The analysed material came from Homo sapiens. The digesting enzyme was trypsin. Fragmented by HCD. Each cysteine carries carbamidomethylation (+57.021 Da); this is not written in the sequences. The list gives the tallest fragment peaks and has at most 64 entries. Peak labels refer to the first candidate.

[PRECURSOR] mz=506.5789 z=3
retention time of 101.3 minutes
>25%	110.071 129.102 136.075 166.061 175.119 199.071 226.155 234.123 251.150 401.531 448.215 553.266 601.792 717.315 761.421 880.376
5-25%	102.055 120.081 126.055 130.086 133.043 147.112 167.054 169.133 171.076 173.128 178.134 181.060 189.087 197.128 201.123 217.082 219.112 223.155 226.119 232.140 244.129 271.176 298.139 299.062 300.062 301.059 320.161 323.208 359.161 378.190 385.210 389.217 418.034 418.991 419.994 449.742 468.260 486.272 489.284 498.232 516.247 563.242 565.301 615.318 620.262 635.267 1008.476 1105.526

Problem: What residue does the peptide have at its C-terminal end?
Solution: R, that is, arginine.

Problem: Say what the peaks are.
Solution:
a1+ 102.055
immonium Y 136.075
y1+ 175.119
a2+ 189.087
b2-H2O+ 199.071
b2+ 217.082
y2+ 232.140
b3-H2O+ 298.139
internal PPK 323.208
y7++ 359.161
internal PKY 389.217
y11+++ 401.531
y4+ 448.215
internal PPKY 486.272
y10++ 553.266
y5+ 563.242
y11++ 601.792
y6+ 620.262
y7+ 717.315
y8+ 880.376
y9+ 1008.476
y10+ 1105.526

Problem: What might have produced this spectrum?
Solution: ESVPPKYPGDSEGR (confidence 0.99)